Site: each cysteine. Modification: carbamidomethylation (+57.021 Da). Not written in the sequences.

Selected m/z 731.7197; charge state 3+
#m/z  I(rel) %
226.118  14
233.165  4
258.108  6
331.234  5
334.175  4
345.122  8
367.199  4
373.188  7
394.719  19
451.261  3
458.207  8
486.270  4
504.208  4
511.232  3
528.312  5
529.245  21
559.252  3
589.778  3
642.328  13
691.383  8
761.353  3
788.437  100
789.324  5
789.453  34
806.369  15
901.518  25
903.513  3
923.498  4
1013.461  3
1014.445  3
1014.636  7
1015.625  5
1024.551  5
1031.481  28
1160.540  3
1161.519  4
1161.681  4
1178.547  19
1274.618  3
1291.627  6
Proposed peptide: LGYAGNTEPQFIIPSCIAIK isolated at M+1
Confidence: very likely
Elemental formula: C100H158N24O29S; Calculated monoisotopic mass: 2191.1347 Da; Bonds covered: 8 of 19
Fragment matches:
- int(PQ), 226.118
- y3, 331.234
- b3, 334.175
- int(PSC), 345.122
- int(PQF), 373.188
- y7++, 394.719
- y8++, 451.261
- int(IPSC), 458.207
- int(PQFI), 486.270
- int(PSCIA), 529.245
- b6-NH3, 559.252
- int(PSCIAI), 642.328
- y6, 691.383
- y7, 788.437
- b8, 806.369
- y8, 901.518
- b10-H2O, 1013.461
- b10-NH3, 1014.445
- b10, 1031.481
- b11-H2O, 1160.540
- b11-NH3, 1161.519
- y10, 1161.681
- b11, 1178.547
- b12-NH3, 1274.618
- b12, 1291.627

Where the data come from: Taxon: Homo sapiens. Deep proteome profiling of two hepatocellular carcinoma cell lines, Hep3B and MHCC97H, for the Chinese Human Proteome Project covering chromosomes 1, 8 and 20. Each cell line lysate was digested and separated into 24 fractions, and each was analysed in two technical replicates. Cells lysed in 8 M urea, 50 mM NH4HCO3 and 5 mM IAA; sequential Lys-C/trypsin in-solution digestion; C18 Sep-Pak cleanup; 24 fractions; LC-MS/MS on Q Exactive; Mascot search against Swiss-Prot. Sample details: run type: fraction series; strain: Hep3B; material: cells; health: hepatocellular carcinoma; method: Q Exactive, data-dependent LC-MS/MS; fraction: fraction 14. Fragmentation technique: HCD.